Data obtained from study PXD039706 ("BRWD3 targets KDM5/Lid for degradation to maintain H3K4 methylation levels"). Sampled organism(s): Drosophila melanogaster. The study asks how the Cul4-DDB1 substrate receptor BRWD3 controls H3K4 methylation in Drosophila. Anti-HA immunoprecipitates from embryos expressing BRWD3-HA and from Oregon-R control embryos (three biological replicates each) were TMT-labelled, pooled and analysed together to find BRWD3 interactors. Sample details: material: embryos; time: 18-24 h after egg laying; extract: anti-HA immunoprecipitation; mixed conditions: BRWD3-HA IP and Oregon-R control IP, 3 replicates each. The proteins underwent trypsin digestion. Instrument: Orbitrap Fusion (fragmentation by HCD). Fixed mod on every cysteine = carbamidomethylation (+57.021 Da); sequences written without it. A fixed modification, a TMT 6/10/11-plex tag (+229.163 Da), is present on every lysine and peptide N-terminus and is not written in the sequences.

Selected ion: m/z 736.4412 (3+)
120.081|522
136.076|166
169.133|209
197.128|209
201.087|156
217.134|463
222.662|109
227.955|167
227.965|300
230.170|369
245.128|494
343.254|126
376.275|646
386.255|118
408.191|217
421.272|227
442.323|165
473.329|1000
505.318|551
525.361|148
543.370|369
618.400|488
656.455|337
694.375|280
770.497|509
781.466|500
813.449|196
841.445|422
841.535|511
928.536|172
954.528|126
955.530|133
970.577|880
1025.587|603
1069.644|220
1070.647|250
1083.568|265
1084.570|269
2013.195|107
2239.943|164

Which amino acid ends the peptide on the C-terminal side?
Lysine (K)

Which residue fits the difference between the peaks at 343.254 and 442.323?
The observed gap, 99.069, agrees with the residue mass of valine (V), 99.068.

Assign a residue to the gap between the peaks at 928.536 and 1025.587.
Difference 97.051, in line with proline (P) (residue mass 97.053).

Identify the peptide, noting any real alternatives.
LVTLNAEVIPFYLEK
Probability: 99%
Lower-ranked matches: -

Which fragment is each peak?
{"b7": 970.577, "y1": 376.275, "y6": 1025.587, "y2": 505.318, "F immonium": 120.081, "b6": 841.535, "b5": 770.497, "y4": 781.466, "int(PF)": 245.128, "y3": 618.400, "int(PF-CO)": 217.134, "b3": 543.370, "whole tag": 230.170, "b4": 656.455, "b8 13C": 1070.647, "b8": 1069.644, "int(PFY)": 408.191, "y5": 928.536, "Y immonium": 136.076, "b2": 442.323, "int(AE)": 201.087, "b3-H2O": 525.361, "b1": 343.254}